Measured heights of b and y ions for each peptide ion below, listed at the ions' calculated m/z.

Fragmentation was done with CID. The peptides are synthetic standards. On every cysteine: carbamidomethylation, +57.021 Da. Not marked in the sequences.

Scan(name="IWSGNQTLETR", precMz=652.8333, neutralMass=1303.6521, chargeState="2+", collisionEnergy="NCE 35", peak_list=[(276.167, 70, "y2"), (300.171, 230, "b2"), (310.174, 10, "y5^2+"), (387.203, 60, "b3"), (405.209, 120, "y3"), (431.225, 20, "y7^2+"), (503.252, 30, "y9^2+"), (518.293, 70, "y4"), (558.267, 30, "b5"), (596.291, 170, "y10^2+"), (619.341, 120, "y5"), (686.326, 30, "b6"), (747.400, 70, "y6"), (787.373, 40, "b7"), (861.442, 40, "y7"), (900.457, 50, "b8"), (918.464, 130, "y8"), (1005.496, 999, "y9"), (1029.500, 40, "b9"), (1130.548, 20, "b10"), (1191.575, 20, "y10")])

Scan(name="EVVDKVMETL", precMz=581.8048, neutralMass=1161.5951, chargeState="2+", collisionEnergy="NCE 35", peak_list=[(229.118, 189, "b2"), (233.150, 777, "y2"), (286.158, 22, "b5^2+"), (328.187, 78, "b3"), (362.192, 477, "y3"), (418.215, 22, "y7^2+"), (443.214, 78, "b4"), (465.734, 33, "b8^2+"), (467.749, 511, "y8^2+"), (493.233, 633, "y4"), (516.258, 999, "b9^2+"), (517.284, 422, "y9^2+"), (571.309, 89, "b5"), (592.301, 111, "y5"), (670.377, 178, "b6"), (720.396, 166, "y6"), (801.417, 355, "b7"), (835.423, 577, "y7"), (930.460, 455, "b8"), (934.491, 733, "y8"), (1031.508, 133, "b9")])

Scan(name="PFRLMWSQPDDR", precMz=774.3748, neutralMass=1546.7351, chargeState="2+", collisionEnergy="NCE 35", peak_list=[(290.146, 569, "y2"), (359.162, 10, "y6^2+"), (401.230, 60, "b3"), (502.226, 80, "y4"), (514.314, 30, "b4"), (630.284, 30, "y5"), (645.354, 50, "b5"), (652.314, 40, "y10^2+"), (687.319, 10, "b11^2+"), (717.316, 110, "y6"), (725.848, 30, "y11^2+"), (831.433, 40, "b6"), (903.396, 100, "y7"), (918.465, 30, "b7"), (1034.436, 70, "y8"), (1046.524, 160, "b8"), (1147.520, 110, "y9"), (1258.604, 999, "b10"), (1373.631, 340, "b11")])